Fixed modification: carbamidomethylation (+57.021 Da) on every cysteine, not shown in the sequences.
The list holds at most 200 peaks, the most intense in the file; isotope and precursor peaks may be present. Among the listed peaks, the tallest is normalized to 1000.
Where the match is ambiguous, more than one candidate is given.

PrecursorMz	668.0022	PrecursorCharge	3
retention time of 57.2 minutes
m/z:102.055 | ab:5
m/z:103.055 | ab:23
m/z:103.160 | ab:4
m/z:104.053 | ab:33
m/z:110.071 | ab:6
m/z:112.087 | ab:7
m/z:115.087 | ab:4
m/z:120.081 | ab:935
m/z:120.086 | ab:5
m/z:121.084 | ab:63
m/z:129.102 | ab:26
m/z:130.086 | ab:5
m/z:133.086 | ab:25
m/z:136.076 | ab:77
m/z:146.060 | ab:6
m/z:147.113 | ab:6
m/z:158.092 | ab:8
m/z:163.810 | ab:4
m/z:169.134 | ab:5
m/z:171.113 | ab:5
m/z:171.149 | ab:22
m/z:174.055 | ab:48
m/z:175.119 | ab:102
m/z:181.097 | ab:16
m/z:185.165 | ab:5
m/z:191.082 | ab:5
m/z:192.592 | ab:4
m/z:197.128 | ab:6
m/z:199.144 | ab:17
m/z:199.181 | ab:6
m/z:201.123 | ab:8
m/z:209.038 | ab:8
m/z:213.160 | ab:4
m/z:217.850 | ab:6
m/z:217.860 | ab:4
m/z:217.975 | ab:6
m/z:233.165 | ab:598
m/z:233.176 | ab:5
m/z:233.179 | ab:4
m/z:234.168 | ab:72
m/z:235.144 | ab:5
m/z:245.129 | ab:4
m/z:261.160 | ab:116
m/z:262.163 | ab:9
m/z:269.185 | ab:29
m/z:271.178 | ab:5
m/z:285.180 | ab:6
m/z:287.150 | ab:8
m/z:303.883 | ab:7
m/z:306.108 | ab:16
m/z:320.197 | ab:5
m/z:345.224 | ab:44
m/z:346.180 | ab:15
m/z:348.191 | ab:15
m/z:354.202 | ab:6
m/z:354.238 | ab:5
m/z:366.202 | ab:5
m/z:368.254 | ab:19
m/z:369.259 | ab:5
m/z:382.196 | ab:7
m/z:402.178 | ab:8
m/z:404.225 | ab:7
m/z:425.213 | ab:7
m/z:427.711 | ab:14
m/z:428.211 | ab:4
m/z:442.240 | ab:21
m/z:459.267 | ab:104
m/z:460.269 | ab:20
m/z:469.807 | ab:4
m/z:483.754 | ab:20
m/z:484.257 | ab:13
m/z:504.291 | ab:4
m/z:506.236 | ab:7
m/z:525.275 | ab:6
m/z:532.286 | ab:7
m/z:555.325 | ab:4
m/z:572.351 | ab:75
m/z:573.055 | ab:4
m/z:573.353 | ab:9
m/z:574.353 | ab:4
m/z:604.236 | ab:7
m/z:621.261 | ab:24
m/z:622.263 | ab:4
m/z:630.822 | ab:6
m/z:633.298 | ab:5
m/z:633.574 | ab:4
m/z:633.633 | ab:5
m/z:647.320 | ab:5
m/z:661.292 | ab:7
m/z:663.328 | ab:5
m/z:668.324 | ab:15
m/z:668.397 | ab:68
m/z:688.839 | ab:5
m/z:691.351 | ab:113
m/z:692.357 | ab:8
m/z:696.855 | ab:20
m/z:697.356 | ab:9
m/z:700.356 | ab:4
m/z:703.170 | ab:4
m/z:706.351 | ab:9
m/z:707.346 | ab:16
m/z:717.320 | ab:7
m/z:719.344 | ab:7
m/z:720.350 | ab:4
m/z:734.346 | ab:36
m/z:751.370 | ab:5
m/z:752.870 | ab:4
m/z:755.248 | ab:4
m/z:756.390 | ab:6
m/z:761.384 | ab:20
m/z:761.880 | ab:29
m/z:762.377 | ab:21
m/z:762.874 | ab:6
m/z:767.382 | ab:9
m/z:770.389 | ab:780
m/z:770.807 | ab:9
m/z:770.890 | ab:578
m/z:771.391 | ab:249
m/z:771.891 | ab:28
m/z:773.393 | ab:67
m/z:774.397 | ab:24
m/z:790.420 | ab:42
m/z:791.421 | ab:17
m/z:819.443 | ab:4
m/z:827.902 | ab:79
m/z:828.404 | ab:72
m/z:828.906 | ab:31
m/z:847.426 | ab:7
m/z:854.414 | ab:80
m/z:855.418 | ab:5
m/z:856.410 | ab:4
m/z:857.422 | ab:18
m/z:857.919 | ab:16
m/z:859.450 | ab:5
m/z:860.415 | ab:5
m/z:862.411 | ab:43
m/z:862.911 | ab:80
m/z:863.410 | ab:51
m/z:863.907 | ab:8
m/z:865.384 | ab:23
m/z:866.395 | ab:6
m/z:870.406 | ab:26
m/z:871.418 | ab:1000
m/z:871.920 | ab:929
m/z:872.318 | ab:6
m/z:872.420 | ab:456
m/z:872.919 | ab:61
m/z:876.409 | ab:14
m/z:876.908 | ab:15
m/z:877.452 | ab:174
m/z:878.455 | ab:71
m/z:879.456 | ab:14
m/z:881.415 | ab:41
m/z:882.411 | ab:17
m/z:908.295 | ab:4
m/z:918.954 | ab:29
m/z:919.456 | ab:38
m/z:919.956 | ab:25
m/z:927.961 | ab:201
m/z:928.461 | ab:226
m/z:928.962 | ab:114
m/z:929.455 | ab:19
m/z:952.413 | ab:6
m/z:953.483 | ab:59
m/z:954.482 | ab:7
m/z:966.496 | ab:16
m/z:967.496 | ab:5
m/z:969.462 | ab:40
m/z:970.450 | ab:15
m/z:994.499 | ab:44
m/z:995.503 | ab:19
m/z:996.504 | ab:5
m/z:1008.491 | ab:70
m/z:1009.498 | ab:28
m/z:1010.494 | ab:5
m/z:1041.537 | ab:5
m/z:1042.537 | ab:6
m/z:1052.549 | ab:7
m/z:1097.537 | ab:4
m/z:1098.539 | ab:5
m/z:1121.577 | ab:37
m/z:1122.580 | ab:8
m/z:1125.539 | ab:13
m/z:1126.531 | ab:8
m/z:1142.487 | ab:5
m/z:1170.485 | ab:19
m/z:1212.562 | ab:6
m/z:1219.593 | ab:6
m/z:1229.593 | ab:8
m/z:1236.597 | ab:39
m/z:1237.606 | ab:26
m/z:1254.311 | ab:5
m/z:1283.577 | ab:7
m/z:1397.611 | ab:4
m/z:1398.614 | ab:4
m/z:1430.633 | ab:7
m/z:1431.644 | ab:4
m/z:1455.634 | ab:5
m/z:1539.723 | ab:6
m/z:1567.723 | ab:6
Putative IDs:
#1 FLSDFRDLMSW[+31.9898]INGIR - very likely, 90%
Chemical formula: C90H136N24O26S
Backbone bonds with an ion: 14 of 15
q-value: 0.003
Species: Homo sapiens
Order not fixed by the main ion series: G14-I15
Explained peaks: 104.053 immonium M; 112.087 immonium R-NH3; 120.081 immonium F; 121.084 immonium F iso1; 158.092 y1-NH3; 171.113 int GI; 175.119 y1; 201.123 int LS; 233.165 a2; 234.168 a2 iso1; 261.160 b2; 262.163 b2 iso1; 271.178 y2-NH3; 306.108 int SW[+31.9898]; 320.197 a3; 345.224 y3; 348.191 b3; 442.240 y4-NH3; 459.267 y4; 460.269 y4 iso1; 506.236 int SDFR; 532.286 int FRDL; 555.325 y5-NH3; 572.351 y5; 573.353 y5 iso1; 574.353 y5 iso2; 696.855 y11++; 697.356 y11++ iso1; 761.384 y12-H2O++; 761.880 y12-NH3++; 762.377 y12-NH3++ iso1; 762.874 y12-NH3++ iso2; 770.389 y12++; 770.890 y12++ iso1; 771.391 y12++ iso2; 771.891 y12++ iso3; 773.393 y6-NH3; 774.397 y6-NH3 iso1; 790.420 y6; 791.421 y6 iso1; 827.902 y13++; 828.404 y13++ iso1; 828.906 y13++ iso2; 862.411 y14-H2O++; 862.911 y14-NH3++; 863.410 y14-NH3++ iso1; 863.907 y14-NH3++ iso2; 871.418 y14++; 871.920 y14++ iso1; 872.420 y14++ iso2; 872.919 y14++ iso3; 877.452 y7; 878.455 y7 iso1; 879.456 y7 iso2; 881.415 b7; 918.954 y15-H2O++; 919.456 y15-H2O++ iso1; 919.956 y15-H2O++ iso2; 927.961 y15++; 928.461 y15++ iso1; 928.962 y15++ iso2; 994.499 b8; 995.503 b8 iso1; 996.504 b8 iso2; 1008.491 y8; 1009.498 y8 iso1; 1010.494 y8 iso2; 1097.537 a9; 1098.539 a9 iso1; 1121.577 y9; 1122.580 y9 iso1; 1125.539 b9; 1212.562 b10; 1236.597 y10; 1237.606 y10 iso1; 1430.633 b11; 1431.644 b11 iso1

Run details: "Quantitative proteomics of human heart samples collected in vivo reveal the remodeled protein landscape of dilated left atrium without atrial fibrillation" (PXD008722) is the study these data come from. The sample derives from Homo sapiens. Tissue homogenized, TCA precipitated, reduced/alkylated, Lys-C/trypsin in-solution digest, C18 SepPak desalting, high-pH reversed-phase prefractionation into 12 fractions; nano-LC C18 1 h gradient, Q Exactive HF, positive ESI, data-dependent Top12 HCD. Sample details: material: right atrium biopsy; clinical group: mitral valve regurgitation; fraction: 7. Digestion was done with trypsin. Fragmentation technique: HCD.